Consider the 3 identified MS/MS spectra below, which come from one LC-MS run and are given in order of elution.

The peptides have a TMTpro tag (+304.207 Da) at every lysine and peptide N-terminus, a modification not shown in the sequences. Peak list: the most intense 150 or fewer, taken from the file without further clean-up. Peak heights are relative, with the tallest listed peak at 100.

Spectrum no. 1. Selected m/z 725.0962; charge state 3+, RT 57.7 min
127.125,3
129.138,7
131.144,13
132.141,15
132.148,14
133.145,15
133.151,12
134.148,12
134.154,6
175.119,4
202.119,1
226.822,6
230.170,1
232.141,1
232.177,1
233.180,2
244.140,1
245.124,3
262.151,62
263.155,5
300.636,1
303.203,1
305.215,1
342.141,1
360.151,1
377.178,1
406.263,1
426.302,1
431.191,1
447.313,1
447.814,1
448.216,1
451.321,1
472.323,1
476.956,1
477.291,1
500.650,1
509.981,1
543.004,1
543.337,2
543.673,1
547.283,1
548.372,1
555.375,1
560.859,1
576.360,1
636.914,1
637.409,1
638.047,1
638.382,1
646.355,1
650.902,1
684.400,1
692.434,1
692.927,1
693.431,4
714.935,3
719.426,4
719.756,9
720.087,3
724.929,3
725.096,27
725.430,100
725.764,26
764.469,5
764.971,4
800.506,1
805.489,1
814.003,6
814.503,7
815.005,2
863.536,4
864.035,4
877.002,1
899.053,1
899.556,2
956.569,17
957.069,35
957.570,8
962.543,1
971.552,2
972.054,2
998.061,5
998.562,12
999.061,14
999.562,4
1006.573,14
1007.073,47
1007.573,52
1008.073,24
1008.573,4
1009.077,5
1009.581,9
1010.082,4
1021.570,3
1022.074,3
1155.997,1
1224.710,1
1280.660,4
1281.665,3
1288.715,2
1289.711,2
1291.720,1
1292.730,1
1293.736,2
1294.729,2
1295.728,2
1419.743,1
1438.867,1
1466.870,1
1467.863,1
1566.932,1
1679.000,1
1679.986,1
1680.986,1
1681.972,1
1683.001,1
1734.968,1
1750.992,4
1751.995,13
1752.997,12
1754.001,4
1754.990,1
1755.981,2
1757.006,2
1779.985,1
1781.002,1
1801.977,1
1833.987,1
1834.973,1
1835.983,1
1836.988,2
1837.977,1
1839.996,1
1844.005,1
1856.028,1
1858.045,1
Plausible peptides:
* KRPFYQVVVADSR, 0.99
Mods: only the fixed ones; Bonds covered: 9 of 12; Precursor neutral mass: 2172.267 Da
Annotation:
127.13 tag reporter
129.14 tag reporter
131.14 tag reporter
132.14 tag reporter
132.15 tag reporter
133.15 tag reporter
133.15 tag reporter
134.15 tag reporter
134.15 tag reporter
175.12 y1+
244.14 y2-H2O+
245.12 y2-NH3+
262.15 y2+
263.16 y2+ 13C
305.22 tag ion
360.15 y3-NH3+
377.18 y3+
431.19 y4-NH3+
447.31 b2++
447.81 b2++ 13C
448.22 y4+
547.28 y5+
560.86 b4-NH3++
646.36 y6+
650.90 b5++
714.94 b6++
719.43 parent-NH3+++
719.76 parent-NH3+++ 13C
720.09 parent-NH3+++ 13C2
725.10 parent+++
764.47 b7++
764.97 b7++ 13C
805.49 b8-NH3++
814.00 b8++
814.50 b8++ 13C
815.01 b8++ 13C2
863.54 b9++
864.04 b9++ 13C
899.05 b10++
899.56 b10++ 13C
956.57 b11++
957.07 b11++ 13C
957.57 b11++ 13C2
1280.66 y11+
1281.67 y11+ 13C
1419.74 y12-NH3+

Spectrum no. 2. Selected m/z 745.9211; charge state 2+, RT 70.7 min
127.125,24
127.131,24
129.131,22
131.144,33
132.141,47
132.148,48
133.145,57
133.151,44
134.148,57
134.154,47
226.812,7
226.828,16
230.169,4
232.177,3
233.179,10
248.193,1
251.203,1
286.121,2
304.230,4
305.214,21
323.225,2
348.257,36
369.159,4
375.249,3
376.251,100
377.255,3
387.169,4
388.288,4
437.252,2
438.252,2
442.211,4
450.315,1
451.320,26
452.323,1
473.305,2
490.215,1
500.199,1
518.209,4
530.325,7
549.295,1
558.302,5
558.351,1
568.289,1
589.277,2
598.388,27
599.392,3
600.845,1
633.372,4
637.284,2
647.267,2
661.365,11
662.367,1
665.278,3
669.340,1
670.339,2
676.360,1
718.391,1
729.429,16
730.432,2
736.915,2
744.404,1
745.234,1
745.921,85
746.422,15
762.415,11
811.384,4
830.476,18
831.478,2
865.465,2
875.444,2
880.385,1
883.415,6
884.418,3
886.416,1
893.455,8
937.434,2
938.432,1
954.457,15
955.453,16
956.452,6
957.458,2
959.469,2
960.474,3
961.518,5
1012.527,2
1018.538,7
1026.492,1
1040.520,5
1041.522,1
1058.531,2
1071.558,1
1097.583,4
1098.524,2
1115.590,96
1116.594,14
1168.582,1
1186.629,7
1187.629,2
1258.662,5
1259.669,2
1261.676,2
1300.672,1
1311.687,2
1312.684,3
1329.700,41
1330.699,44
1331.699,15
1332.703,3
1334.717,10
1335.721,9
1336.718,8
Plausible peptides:
* APGMTMFK, 0.99
Mods: only the fixed ones; Bonds covered: 7 of 7; Precursor neutral mass: 1489.828 Da
Annotation:
127.13 tag reporter
127.13 tag reporter
129.13 tag reporter
131.14 tag reporter
132.14 tag reporter
132.15 tag reporter
133.15 tag reporter
133.15 tag reporter
134.15 tag reporter
134.15 tag reporter
286.12 internal PGM
305.21 tag ion
348.26 a1+
376.25 b1+
377.26 b1+ 13C
387.17 internal PGMT
451.32 y1+
452.32 y1+ 13C
473.31 b2+
518.21 internal PGMTM
530.33 b3+
549.30 y7-H2O++
558.30 y7++
598.39 y2+
599.39 y2+ 13C
633.37 a4+
661.37 b4+
662.37 b4+ 13C
665.28 internal PGMTMF
729.43 y3+
730.43 y3+ 13C
736.92 parent-H2O++
745.92 parent++
746.42 parent++ 13C
762.42 b5+
830.48 y4+
831.48 y4+ 13C
865.47 a6+
875.44 b6-H2O+
893.46 b6+
961.52 y5+
1012.53 a7+
1018.54 y6+
1040.52 b7+
1041.52 b7+ 13C
1097.58 y7-H2O+
1115.59 y7+
1116.59 y7+ 13C

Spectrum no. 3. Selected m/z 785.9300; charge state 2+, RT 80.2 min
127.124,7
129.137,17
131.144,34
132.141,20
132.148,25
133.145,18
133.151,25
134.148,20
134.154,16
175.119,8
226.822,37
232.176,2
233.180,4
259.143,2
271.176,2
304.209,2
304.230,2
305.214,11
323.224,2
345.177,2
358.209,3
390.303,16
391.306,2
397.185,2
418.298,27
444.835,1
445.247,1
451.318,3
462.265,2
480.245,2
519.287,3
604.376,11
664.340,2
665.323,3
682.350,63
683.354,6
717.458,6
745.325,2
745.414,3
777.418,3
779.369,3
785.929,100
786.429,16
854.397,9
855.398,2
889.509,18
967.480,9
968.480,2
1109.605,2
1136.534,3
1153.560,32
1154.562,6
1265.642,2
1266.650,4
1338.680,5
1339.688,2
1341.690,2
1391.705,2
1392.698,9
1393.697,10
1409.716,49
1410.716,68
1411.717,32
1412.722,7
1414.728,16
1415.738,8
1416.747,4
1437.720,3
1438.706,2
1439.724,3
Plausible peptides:
* IWLGDYGSSLR, 0.99
Mods: only the fixed ones; Bonds covered: 7 of 10; Precursor neutral mass: 1569.845 Da
Annotation:
127.12 tag reporter
129.14 tag reporter
131.14 tag reporter
132.14 tag reporter
132.15 tag reporter
133.15 tag reporter
133.15 tag reporter
134.15 tag reporter
134.15 tag reporter
175.12 y1+
271.18 y2-NH3+
305.21 tag ion
345.18 internal GSSL
358.21 y3-NH3+
390.30 a1+
391.31 a1+ 13C
418.30 b1+
462.27 y4+
519.29 y5+
604.38 b2+
664.34 y6-H2O+
665.32 y6-NH3+
682.35 y6+
683.35 y6+ 13C
717.46 b3+
777.42 parent-NH3++
779.37 y7-H2O+
785.93 parent++
786.43 parent++ 13C
854.40 y8+
855.40 y8+ 13C
889.51 b5+
967.48 y9+
968.48 y9+ 13C
1109.61 b7+
1136.53 y10-NH3+
1153.56 y10+
1154.56 y10+ 13C
1265.64 b9-H2O+

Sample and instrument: Proteolysis: trypsin. The peptides were measured on Orbitrap Fusion Lumos.